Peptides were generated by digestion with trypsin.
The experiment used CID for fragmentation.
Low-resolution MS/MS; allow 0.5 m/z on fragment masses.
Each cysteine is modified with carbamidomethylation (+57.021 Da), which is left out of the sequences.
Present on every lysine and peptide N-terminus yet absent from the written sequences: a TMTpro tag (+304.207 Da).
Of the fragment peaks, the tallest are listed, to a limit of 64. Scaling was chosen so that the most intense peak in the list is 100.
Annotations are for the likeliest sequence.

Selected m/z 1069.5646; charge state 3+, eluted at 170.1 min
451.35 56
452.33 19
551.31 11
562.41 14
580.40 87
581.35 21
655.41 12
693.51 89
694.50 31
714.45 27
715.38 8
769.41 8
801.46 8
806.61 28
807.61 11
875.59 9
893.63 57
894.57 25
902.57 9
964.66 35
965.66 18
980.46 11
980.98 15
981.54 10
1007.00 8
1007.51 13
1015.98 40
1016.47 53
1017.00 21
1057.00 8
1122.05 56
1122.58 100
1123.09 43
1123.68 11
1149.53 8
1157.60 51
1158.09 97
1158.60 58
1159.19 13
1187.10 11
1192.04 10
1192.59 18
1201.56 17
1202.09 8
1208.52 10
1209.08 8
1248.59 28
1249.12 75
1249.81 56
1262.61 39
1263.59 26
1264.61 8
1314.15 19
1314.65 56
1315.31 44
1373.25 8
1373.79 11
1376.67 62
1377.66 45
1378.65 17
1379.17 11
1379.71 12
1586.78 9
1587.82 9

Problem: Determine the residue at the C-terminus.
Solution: Residue: lysine (K).

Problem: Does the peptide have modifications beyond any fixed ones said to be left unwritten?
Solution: Yes; oxidation on M1.

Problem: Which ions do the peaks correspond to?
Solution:
mz,ion
693.51,y3
580.40,y2
1376.67,b9
893.63,y5
1314.65,b21++
1122.05,b17++
451.35,y1
1016.47,b15++
1157.60,b18++
1377.66,b9 isotope
1262.61,b8
964.66,y6
694.50,y3 isotope
1248.59,b20-H2O++
806.61,y4
714.45,b3
1263.59,b8 isotope
894.57,y5 isotope
581.35,y2 isotope
965.66,y6 isotope
1201.56,b19++
562.41,y2-H2O
807.61,y4 isotope
980.46,b14++
551.31,b2
1379.17,b22++
1192.04,b19-H2O++
902.57,b5
1587.82,b11 isotope
875.59,y5-H2O
1586.78,b11
1149.53,b7
715.38,b3 isotope
1007.00,b15-H2O++
801.46,b4

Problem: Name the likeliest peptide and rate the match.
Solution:
1) M[Oxidation]VYSTCSLNPIEDEAVIASLLEK: 99%

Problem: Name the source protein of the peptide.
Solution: RNA cytosine C(5)-methyltransferase NSUN2 (NSUN2, Q08J23), residues 316 to 338.

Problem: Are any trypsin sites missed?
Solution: No.

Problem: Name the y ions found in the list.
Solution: y1, y2, y3, y4, y5 and y6.